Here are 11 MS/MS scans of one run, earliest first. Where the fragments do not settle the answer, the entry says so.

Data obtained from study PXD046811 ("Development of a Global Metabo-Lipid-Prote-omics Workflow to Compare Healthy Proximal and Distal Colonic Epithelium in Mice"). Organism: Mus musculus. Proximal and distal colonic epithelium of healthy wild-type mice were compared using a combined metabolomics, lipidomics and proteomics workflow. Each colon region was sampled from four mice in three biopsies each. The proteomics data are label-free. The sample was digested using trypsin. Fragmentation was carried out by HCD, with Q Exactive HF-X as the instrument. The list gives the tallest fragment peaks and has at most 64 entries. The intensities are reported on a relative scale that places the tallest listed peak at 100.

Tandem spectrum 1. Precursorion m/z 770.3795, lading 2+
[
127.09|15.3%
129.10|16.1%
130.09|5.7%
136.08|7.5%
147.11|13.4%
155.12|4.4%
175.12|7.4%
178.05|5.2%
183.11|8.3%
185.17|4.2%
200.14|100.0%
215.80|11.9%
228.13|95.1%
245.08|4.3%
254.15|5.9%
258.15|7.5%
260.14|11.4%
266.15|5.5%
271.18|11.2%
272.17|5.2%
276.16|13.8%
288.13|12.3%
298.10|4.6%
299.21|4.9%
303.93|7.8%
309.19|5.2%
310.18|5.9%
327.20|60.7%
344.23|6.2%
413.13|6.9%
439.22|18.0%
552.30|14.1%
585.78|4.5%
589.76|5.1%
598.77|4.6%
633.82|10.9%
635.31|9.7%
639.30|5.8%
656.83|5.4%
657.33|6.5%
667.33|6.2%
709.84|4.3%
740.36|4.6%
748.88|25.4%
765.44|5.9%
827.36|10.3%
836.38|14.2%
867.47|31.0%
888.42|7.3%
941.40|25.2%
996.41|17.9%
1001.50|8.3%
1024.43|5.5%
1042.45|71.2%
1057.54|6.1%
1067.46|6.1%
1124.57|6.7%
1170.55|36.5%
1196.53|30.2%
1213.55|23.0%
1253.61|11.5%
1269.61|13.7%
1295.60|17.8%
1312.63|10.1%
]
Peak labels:
m/z 147.11: y(1) +K
m/z 276.16: y(2) +E
m/z 439.22: y(3) +Y
m/z 552.30: y(4) +L
m/z 667.33: y(5) +D
m/z 827.36: y(6) +C[Carbamidomethyl]
m/z 941.40: y(7) +N
m/z 1042.45: y(8) +T
m/z 1213.55: y(9) +K[Carbamyl]
m/z 1312.63: y(10) +V
m/z 228.13: b(2) +NL
m/z 327.20: b(3) +V
m/z 129.10: y(1)-H2O
m/z 130.09: y(1)-NH3
m/z 258.15: y(2)-H2O
m/z 1196.53: y(9)-NH3
m/z 598.77: y(9)-NH3++
m/z 1295.60: y(10)-NH3
m/z 309.19: b(3)-H2O
m/z 310.18: b(3)-NH3
m/z 200.14: a(2)
m/z 299.21: a(3)
m/z 271.18: internal VK[Carbamyl]
m/z 136.08: imm Y
Sequences that fit:
1. NLVK[Carbamyl]TNC[Carbamidomethyl]DLYEK (good)
Monoisotopic mass: 1538.7399 Da | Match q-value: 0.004

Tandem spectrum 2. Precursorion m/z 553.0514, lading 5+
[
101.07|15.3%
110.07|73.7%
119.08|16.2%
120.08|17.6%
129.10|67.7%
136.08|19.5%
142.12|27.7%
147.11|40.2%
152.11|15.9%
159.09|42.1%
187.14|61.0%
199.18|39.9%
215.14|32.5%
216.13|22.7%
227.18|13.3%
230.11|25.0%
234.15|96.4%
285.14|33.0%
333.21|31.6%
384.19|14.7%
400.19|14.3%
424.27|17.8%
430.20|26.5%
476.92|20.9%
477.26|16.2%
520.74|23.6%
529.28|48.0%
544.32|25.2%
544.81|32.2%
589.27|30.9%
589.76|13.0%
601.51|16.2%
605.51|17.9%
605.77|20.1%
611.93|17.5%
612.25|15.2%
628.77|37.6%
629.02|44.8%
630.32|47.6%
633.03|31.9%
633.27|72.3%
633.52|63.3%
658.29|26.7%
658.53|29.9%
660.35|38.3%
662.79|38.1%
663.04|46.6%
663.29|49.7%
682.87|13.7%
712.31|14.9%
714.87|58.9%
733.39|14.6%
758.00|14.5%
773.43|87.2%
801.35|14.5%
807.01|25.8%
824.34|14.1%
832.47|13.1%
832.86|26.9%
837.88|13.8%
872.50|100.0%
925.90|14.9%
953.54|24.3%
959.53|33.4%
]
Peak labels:
m/z 430.20: y(4)
m/z 529.28: y(5) +V
m/z 630.32: y(6) +T
m/z 384.19: y(7)++ +H
m/z 520.74: y(10)++ +GSE
m/z 589.27: y(11)++ +H
m/z 832.86: y(16)++
m/z 925.90: y(17)++ +W
m/z 663.29: y(18)+++ +H
m/z 712.31: y(19)+++ +F
m/z 758.00: y(20)+++ +H
m/z 807.01: y(21)+++ +F
m/z 215.14: b(2) +LT
m/z 824.34: y(16)-NH3++
m/z 187.14: a(2)
m/z 101.07: imm Q
m/z 110.07: imm H
m/z 120.08: imm F
m/z 159.09: imm W
Sequences that fit:
1. LTQFHFHWGNSNDHGSEHTVD[Dehydrated]GTR (tentative)
2. LTQFHFHWGNSNDHGSEHTVDGT[Dehydrated]R (speculative)

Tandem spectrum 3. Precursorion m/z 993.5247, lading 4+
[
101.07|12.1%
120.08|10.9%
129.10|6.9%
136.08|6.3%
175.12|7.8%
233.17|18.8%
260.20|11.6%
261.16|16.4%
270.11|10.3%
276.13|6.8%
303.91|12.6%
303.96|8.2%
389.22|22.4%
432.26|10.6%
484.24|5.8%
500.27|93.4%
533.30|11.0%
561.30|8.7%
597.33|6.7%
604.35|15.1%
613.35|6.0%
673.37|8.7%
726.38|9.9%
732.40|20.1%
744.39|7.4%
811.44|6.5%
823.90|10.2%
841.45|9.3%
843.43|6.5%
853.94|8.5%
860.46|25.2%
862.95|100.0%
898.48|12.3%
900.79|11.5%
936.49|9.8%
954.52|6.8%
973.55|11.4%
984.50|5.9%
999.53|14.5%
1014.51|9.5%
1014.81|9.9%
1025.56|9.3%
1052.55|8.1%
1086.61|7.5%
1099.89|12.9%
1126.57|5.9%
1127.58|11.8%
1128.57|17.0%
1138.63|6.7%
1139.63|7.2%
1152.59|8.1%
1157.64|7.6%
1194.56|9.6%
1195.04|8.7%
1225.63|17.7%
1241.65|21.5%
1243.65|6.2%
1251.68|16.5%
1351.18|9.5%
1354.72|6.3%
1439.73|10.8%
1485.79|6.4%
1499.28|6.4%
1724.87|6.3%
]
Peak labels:
m/z 175.12: y(1) +R
m/z 432.26: y(4) +GSL
m/z 533.30: y(5) +T
m/z 604.35: y(6) +A
m/z 732.40: y(7) +Q
m/z 860.46: y(8) +Q
m/z 973.55: y(9) +L
m/z 1086.61: y(10) +L
m/z 1157.64: y(11) +A
m/z 1251.68: y(23)++
m/z 841.45: b(7)
m/z 954.52: b(8) +L
m/z 1025.56: b(9) +A
m/z 1138.63: b(10) +I
m/z 1351.18: b(24)++
m/z 843.43: y(8)-NH3
m/z 1139.63: y(11)-H2O
m/z 726.38: b(13)-H2O++
m/z 101.07: imm Q
Sequences that fit:
1. LKENDQILAIN[Deamidated]DTPLDQNISHQQAIALLQQATGSLR (tentative)
2. LKENDQILAINDTPLDQNISHQQAIALLQQATGSLR at M+1 (speculative)
3. LKENDQILAINDTPLDQN[Deamidated]ISHQQAIALLQQATGSLR (speculative)

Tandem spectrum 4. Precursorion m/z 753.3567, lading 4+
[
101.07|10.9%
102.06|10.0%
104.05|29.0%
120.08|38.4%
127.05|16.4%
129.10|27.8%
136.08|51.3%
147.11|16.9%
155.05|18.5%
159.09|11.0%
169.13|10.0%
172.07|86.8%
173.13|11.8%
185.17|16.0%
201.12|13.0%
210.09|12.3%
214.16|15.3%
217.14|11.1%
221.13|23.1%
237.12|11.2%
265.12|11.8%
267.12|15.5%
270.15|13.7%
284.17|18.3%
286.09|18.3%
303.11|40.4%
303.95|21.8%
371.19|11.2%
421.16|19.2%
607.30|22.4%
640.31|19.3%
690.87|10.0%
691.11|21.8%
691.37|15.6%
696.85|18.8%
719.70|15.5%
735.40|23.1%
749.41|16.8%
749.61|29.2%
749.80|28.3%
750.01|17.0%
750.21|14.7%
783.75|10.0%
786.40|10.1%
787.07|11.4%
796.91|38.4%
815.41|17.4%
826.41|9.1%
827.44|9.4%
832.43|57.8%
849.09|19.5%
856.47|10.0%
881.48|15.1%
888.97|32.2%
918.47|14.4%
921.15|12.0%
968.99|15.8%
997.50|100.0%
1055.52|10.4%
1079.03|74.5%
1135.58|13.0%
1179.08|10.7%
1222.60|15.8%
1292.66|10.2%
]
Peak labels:
m/z 918.47: y(9)
m/z 1055.52: y(10) +H
m/z 640.31: y(12)++ +SH
m/z 696.85: y(13)++ +L
m/z 796.91: y(15)++ +SL
m/z 832.43: y(16)++ +A
m/z 888.97: y(17)++ +L
m/z 968.99: y(18)++ +C[Carbamidomethyl]
m/z 997.50: y(19)++ +G
m/z 1079.03: y(20)++ +Y
m/z 719.70: y(20)+++
m/z 1135.58: y(21)++ +L
m/z 1179.08: y(22)++ +S
m/z 786.40: y(22)+++
m/z 1222.60: y(23)++ +S
m/z 815.41: y(23)+++
m/z 849.09: y(24)+++ +T
m/z 172.07: b(2) +GN
m/z 303.11: b(3) +M
m/z 155.05: b(2)-NH3
m/z 286.09: b(3)-NH3
m/z 173.13: internal SL-CO
m/z 201.12: internal SL
m/z 237.12: internal YT-CO
m/z 265.12: internal YT
m/z 371.19: internal QEL
m/z 101.07: imm Q
m/z 102.06: imm E
m/z 104.05: imm M
m/z 136.08: imm Y
Sequences that fit:
1. GNMYTSSLYGC[Carbamidomethyl]LASLLSHHSAQELAGSR (firm)
Monoisotopic mass: 3009.4073 Da | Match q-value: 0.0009

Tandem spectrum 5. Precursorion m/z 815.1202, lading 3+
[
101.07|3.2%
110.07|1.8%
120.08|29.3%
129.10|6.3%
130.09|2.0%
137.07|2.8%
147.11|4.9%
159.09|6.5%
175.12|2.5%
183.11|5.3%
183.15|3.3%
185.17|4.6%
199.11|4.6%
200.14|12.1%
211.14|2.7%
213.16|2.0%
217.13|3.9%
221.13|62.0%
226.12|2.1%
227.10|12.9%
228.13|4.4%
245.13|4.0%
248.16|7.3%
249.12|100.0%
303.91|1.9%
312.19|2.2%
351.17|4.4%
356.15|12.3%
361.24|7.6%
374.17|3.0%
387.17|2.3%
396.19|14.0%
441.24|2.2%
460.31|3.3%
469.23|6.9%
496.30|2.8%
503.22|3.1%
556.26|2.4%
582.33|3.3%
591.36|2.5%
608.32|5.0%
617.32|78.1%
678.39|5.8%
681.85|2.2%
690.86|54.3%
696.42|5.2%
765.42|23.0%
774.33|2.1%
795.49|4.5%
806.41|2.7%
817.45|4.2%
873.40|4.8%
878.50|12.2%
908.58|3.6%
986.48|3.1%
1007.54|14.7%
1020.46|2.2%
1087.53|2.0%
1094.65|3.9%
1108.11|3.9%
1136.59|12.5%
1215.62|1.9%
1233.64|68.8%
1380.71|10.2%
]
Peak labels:
m/z 175.12: y(1) +R
m/z 496.30: y(4) +HAI
m/z 696.42: y(6) +SI
m/z 795.49: y(7) +V
m/z 908.58: y(8) +L
m/z 1094.65: y(9) +W
m/z 817.45: y(13)++
m/z 1108.11: y(19)++
m/z 228.13: b(2) +QV
m/z 101.07: a(1)
m/z 200.14: a(2)
m/z 110.07: imm H
m/z 159.09: imm W
Sequences that fit:
1. QVPLTAQAPQWQWLVSIHAIR at M+1 (good)
Monoisotopic mass: 2441.3332 Da | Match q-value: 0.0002

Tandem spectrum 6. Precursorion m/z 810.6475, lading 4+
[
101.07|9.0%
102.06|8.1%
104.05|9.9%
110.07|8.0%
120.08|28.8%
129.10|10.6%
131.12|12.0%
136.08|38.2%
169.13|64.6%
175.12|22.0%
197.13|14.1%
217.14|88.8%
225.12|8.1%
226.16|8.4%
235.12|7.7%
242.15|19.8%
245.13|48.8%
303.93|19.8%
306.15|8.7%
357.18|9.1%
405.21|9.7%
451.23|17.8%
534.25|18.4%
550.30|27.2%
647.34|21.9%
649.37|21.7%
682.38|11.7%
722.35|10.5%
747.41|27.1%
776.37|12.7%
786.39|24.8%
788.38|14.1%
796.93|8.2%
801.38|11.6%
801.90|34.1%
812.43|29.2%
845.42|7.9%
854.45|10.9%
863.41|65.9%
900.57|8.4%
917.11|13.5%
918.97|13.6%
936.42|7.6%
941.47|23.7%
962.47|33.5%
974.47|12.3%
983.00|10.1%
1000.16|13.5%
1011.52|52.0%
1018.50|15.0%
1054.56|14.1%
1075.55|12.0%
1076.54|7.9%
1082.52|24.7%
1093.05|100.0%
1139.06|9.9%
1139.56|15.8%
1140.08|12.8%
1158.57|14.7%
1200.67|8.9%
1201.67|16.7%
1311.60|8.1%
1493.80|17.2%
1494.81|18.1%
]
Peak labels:
m/z 175.12: y(1) +R
m/z 405.21: y(3) +TE
m/z 534.25: y(4) +E
m/z 647.34: y(5) +L
m/z 776.37: y(6) +E
m/z 863.41: y(7) +S
m/z 962.47: y(8) +V
m/z 1075.55: y(9) +L
m/z 242.15: b(2) +LQ
m/z 357.18: b(3) +D
m/z 1018.50: b(18)++
m/z 1082.52: b(19)++ +Q
m/z 1139.06: b(20)++ +L
m/z 812.43: y(14)-H2O++
m/z 225.12: b(2)-NH3
m/z 101.07: imm Q
m/z 102.06: imm E
m/z 110.07: imm H
m/z 120.08: imm F
m/z 136.08: imm Y
m/z 1139.56: b(20)++ isotope
Sequences that fit:
1. LQDFYDSTAGKFSHPEIVQLVSELETER at M+1 (fair)
2. LQDFYDSTAGKFSHPEIVQ[Deamidated]LVSELETER (speculative)

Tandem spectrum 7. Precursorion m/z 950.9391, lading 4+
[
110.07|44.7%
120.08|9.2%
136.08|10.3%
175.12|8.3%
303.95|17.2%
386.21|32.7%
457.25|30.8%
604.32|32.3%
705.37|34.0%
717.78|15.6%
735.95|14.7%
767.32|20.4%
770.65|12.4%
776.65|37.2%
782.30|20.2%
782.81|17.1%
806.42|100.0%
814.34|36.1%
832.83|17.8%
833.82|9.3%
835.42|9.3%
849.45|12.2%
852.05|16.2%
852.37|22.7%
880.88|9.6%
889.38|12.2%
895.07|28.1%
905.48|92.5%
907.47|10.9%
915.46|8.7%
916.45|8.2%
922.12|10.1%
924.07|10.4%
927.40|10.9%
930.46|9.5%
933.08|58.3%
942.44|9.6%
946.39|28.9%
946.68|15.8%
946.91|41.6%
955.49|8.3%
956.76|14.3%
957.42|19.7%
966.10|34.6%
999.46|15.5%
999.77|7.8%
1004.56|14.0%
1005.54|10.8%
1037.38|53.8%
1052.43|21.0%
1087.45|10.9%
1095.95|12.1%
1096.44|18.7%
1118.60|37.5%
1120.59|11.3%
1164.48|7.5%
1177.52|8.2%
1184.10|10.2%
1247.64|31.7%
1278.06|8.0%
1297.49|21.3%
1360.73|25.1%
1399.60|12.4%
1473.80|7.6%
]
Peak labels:
m/z 175.12: y(1) +R
m/z 386.21: y(3) +PN
m/z 457.25: y(4) +A
m/z 604.32: y(5) +F
m/z 705.37: y(6) +T
m/z 806.42: y(7) +T
m/z 905.48: y(8) +V
m/z 1004.56: y(9) +V
m/z 1118.60: y(10) +N
m/z 1247.64: y(11) +E
m/z 1360.73: y(12) +I
m/z 1473.80: y(13) +L
m/z 849.45: y(15)++ +SH
m/z 955.49: y(17)++ +PD
m/z 1184.10: y(21)++
m/z 835.42: y(22)+++ +H
m/z 922.12: y(24)+++ +PY
m/z 1037.38: b(8)
m/z 1297.49: b(10) +PY
m/z 717.78: b(11)++ +H
m/z 782.30: b(12)++ +E
m/z 832.83: b(13)++ +T
m/z 889.38: b(14)++ +L
m/z 946.39: b(15)++ +N
m/z 1052.43: b(17)++ +PD
m/z 1095.95: b(18)++ +S
m/z 1164.48: b(19)++ +H
m/z 776.65: b(19)+++
m/z 814.34: b(20)+++ +L
m/z 852.05: b(21)+++ +I
m/z 895.07: b(22)+++ +E
m/z 933.08: b(23)+++ +N
m/z 966.10: b(24)+++ +V
m/z 1087.45: b(18)-NH3++
m/z 946.68: parent-NH3++++
m/z 110.07: imm H
m/z 120.08: imm F
m/z 136.08: imm Y
m/z 1096.44: b(18)++ isotope
Sequences that fit:
1. C[Pyro-carbamidomethyl]FIC[Carbamidomethyl]DSRDPYHETLNPDSHLIENVVTTFAPNR (fair)

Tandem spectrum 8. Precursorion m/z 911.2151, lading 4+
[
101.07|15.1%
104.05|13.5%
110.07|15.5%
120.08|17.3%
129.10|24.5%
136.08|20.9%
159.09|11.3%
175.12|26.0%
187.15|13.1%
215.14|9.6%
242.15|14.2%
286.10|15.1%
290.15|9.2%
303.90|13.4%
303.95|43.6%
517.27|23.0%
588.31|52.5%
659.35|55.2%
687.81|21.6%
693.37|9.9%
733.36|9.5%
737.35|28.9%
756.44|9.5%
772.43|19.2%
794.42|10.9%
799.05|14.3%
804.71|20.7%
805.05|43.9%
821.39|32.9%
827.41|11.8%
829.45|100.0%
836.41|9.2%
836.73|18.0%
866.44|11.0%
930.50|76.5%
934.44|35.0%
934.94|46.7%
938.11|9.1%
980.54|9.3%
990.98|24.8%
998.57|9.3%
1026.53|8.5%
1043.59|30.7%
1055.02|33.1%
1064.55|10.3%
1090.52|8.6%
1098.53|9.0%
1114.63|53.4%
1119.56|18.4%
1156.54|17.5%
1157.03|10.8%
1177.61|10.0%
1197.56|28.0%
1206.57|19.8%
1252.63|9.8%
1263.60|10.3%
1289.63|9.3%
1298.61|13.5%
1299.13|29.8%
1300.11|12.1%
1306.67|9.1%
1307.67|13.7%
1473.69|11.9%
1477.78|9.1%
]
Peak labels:
m/z 175.12: y(1) +R
m/z 290.15: y(2) +D
m/z 517.27: y(4) +NL
m/z 588.31: y(5) +A
m/z 659.35: y(6) +A
m/z 772.43: y(7) +L
m/z 829.45: y(8) +G
m/z 930.50: y(9) +T
m/z 1043.59: y(10) +I
m/z 1114.63: y(11) +A
m/z 687.81: b(11)++
m/z 1473.69: b(12) +V
m/z 737.35: b(12)++
m/z 821.39: b(14)++ +PA
m/z 934.44: b(16)++ +PE
m/z 990.98: b(17)++ +L
m/z 1055.02: b(18)++ +Q
m/z 1098.53: b(19)++ +S
m/z 1206.57: b(21)++ +DT
m/z 804.71: b(21)+++
m/z 1298.61: b(23)++ +IA
m/z 1026.53: y(20)-NH3++
m/z 1197.56: b(21)-H2O++
m/z 1289.63: b(23)-H2O++
m/z 187.15: internal TI-CO
m/z 215.14: internal TI
m/z 242.15: internal LQ
m/z 101.07: imm Q
m/z 104.05: imm M
m/z 110.07: imm H
m/z 120.08: imm F
m/z 805.05: b(21)+++ isotope
m/z 934.94: b(16)++ isotope
Sequences that fit:
1. KMMDEFEVNIHVPAPELQSDTIAITGLAANLDR at M+3 (firm)
Monoisotopic mass: 3637.8120 Da | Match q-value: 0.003

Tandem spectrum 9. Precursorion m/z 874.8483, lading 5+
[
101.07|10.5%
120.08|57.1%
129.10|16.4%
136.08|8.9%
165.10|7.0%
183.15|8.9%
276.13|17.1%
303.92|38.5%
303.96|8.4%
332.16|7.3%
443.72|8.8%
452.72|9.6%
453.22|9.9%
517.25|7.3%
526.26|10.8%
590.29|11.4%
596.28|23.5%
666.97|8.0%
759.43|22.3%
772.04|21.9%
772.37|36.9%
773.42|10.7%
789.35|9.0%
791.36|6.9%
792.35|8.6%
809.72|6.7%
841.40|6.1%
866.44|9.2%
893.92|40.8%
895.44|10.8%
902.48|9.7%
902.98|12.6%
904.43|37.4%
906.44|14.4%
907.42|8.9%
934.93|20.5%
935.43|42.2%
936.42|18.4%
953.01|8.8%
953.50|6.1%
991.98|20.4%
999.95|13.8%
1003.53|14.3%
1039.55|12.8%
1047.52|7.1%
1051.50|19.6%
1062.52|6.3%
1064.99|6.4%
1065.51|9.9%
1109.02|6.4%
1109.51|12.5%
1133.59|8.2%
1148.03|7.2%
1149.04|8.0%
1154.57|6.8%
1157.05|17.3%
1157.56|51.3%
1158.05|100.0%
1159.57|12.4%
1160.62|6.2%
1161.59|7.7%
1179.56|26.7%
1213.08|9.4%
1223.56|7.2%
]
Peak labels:
m/z 866.44: y(7)
m/z 759.43: y(13)++
m/z 902.48: y(16)++ +GTQ
m/z 953.01: y(17)++ +T
m/z 1003.53: y(18)++ +T
m/z 1161.59: y(22)++
m/z 1062.52: b(8)
m/z 1159.57: b(9) +P
m/z 101.07: imm Q
m/z 136.08: imm Y
m/z 902.98: y(16)++ isotope
Sequences that fit:
1. LRLLYEC[Carbamidomethyl]NPVAYIIEQAGGMATTGTQPVLDVKPESIHQR at M+2 (speculative)
2. LRLLYEC[Carbamidomethyl]NPVAYIIEQ[Deamidated]AGGMATTGTQPVLDVKPESIHQR at M+1 (speculative)
3. LRLLYEC[Carbamidomethyl]N[Deamidated]PVAYIIEQAGGMATTGTQPVLDVKPESIHQR at M+1 (speculative)

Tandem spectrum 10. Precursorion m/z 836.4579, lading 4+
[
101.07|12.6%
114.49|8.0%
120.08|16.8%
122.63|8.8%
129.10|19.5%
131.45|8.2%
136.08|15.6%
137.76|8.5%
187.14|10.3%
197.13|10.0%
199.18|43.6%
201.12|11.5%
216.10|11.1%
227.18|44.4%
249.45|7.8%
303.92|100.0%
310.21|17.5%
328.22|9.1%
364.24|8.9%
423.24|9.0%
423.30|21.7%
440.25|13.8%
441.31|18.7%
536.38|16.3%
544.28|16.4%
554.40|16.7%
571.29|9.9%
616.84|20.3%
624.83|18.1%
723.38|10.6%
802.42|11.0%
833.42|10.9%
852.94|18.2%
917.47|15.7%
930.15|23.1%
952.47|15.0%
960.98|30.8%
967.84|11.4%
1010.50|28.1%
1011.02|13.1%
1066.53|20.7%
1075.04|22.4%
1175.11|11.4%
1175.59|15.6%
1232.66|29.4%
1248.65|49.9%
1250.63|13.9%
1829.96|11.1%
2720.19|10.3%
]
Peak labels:
m/z 1248.65: y(10)
m/z 624.83: y(10)++
m/z 802.42: y(13)++ +NQL
m/z 852.94: y(14)++ +T
m/z 917.47: y(15)++ +E
m/z 960.98: y(16)++ +S
m/z 1010.50: y(17)++ +V
m/z 1075.04: y(18)++ +E
m/z 1175.11: y(20)++ +SL
m/z 930.15: y(24)+++
m/z 967.84: y(25)+++ +L
m/z 227.18: b(2) +LL
m/z 441.31: b(4) +LT
m/z 554.40: b(5) +L
m/z 129.10: y(1)-H2O
m/z 952.47: y(16)-NH3++
m/z 1066.53: y(18)-NH3++
m/z 423.30: b(4)-H2O
m/z 536.38: b(5)-H2O
m/z 199.18: a(2)
m/z 201.12: internal SL
m/z 216.10: internal QS
m/z 310.21: internal LLT-H2O
m/z 328.22: internal LLT
m/z 101.07: imm Q
m/z 120.08: imm F
Sequences that fit:
1. LLLTLPTLQSLEVSETNQLPDQLFHNLHK at M+1 (fair)
2. LLLTLPTLQ[Deamidated]SLEVSETNQLPDQLFHNLHK (speculative)

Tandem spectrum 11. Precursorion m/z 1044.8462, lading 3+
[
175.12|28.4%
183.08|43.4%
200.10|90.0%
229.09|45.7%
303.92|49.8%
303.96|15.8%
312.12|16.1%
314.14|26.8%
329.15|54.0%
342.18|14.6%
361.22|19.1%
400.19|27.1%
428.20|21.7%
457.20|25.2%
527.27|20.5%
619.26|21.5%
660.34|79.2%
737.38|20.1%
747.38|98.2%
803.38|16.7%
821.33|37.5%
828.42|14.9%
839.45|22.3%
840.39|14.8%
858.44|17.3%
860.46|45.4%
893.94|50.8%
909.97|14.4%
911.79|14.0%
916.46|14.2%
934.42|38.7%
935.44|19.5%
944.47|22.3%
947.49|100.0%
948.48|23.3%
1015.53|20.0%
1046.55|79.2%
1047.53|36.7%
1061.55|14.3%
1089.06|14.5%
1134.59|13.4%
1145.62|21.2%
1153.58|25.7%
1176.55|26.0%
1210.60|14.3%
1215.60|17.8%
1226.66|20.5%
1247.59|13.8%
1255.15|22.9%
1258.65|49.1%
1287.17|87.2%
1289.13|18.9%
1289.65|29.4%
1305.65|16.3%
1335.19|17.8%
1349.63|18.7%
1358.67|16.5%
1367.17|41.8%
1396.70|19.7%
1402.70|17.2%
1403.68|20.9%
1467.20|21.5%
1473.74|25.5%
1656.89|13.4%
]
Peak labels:
m/z 1015.53: y(18)++
m/z 1089.06: y(19)++ +M[Oxidation]
m/z 1153.58: y(20)++ +E
m/z 1258.65: y(22)++ +PL
m/z 1287.17: y(23)++ +G
m/z 1367.17: y(24)++ +C[Carbamidomethyl]
m/z 1402.70: y(25)++ +A
m/z 1467.20: y(26)++ +E
m/z 200.10: b(2) +AQ
m/z 329.15: b(3) +E
m/z 400.19: b(4) +A
m/z 1226.66: y(22)-CH4SO++
m/z 1358.67: y(24)-NH3++
m/z 183.08: b(2)-NH3
m/z 312.12: b(3)-NH3
m/z 428.20: internal C[Carbamidomethyl]GPL
Sequences that fit:
1. AQEAC[Carbamidomethyl]GPLEM[Oxidation]DSALSVVQN[Deamidated]LEKDLQEIK (fair)
2. AQEAC[Carbamidomethyl]GPLEM[Oxidation]DSALSVVQ[Deamidated]NLEKDLQEIK (speculative)
3. AQEAC[Carbamidomethyl]GPLEM[Oxidation]DSALSVVQNLEKDLQ[Deamidated]EIK (speculative)